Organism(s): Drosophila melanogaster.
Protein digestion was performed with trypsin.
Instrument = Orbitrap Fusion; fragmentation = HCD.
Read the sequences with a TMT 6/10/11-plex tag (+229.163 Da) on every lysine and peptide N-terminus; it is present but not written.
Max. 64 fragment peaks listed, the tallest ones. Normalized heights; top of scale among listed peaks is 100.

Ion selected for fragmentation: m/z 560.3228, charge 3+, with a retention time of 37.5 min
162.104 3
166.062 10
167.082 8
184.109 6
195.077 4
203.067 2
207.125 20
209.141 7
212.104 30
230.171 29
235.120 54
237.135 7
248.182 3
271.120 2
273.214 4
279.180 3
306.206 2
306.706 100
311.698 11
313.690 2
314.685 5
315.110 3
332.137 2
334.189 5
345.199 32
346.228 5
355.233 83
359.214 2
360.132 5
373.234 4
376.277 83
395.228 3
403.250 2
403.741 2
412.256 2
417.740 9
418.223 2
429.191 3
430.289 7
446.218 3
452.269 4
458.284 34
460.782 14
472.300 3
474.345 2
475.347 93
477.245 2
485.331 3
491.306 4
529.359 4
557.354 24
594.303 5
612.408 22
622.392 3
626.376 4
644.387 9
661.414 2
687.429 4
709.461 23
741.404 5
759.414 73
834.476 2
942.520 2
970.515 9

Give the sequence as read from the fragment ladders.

Charge 3+ and m/z 560.3228 put the neutral mass of the precursor at 1677.947 Da.

y ladder from the C-terminus, baseline water + proton = 19.018:
y1 376.277: +357.259 = K(+229.16)
y2 475.347: +99.070 = V
y3 612.408: +137.061 = H
y4 709.461: +97.053 = P
What is left from the last y ion to MH+: 969.49 = a gap, left open

b-ion series, N-terminus onward, starting at 1.007 (a proton):
b1 345.199: +344.192 = D with the terminal +229.16
b2 458.284: +113.085 = L/I
b3 557.354: +99.070 = V
b4 644.387: +87.033 = S
b5 759.414: +115.027 = D
b7 970.515: +211.101 = a gap (could be N + P, in either order)

Together the steps give DLVSD{211.101}PHVK, with each open stretch written as its mass. L = Leu or Ile.

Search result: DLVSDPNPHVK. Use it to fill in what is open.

The gap of 211.101 is PN, calculated 211.096.
Calculated mass 1677.946 Da; observed 1677.947 Da.

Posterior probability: 99%
Peaks accounted for: 184.109 -> int. PN-CO, 203.067 -> int. SD, 207.125 -> int. PH-CO, 209.141 -> int. HV-CO, 212.104 -> int. PN, 230.171 -> whole tag, 235.120 -> int. PH, 237.135 -> int. HV, 306.706 -> y3++, 334.189 -> int. PHV, 345.199 -> b1, 355.233 -> y4++, 376.277 -> y1, 403.741 -> y5-NH3++, 412.256 -> y5++, 430.289 -> a2, 446.218 -> int. PNPH, 452.269 -> y6-NH3++, 458.284 -> b2, 460.782 -> y6++, 475.347 -> y2, 529.359 -> a3, 557.354 -> b3, 594.303 -> b9-NH3++, 612.408 -> y3, 626.376 -> b4-H2O, 644.387 -> b4, 709.461 -> y4, 741.404 -> b5-H2O, 759.414 -> b5, 942.520 -> a7, 970.515 -> b7